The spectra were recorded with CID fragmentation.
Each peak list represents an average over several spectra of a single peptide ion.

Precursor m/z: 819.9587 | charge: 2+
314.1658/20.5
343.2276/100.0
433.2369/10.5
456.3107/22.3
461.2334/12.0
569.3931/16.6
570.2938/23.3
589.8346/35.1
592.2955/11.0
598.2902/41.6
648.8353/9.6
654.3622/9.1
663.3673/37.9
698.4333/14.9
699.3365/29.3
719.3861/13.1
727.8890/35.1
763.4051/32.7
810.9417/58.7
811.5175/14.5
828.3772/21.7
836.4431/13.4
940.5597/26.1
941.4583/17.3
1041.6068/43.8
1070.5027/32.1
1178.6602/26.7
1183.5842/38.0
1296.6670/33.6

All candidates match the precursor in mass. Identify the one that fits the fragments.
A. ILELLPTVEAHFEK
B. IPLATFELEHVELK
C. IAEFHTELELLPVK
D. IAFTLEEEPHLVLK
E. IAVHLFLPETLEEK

Answer: C
Matched b and y ions by option: 1 for A, 1 for B, 23 for C, 4 for D and 2 for E.

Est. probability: 99%
Peak annotations: {"y3": 343.2276, "y4": 456.3107, "y5": 569.3931, "y6": 698.4333, "y7": 811.5175, "y8": 940.5597, "y9": 1041.6068, "y10": 1178.6602, "y10 2+": 589.8346, "y11 2+": 663.3673, "y12 2+": 727.8890, "y13 2+": 763.4051, "b3": 314.1658, "b4": 461.2334, "b5": 598.2902, "b6": 699.3365, "b7": 828.3772, "b8": 941.4583, "b9": 1070.5027, "b10": 1183.5842, "b10 2+": 592.2955, "b11": 1296.6670, "b11 2+": 648.8353, "y11-H2O 2+": 654.3622, "a4": 433.2369, "a5": 570.2938, "prec-H2O 2+": 810.9417}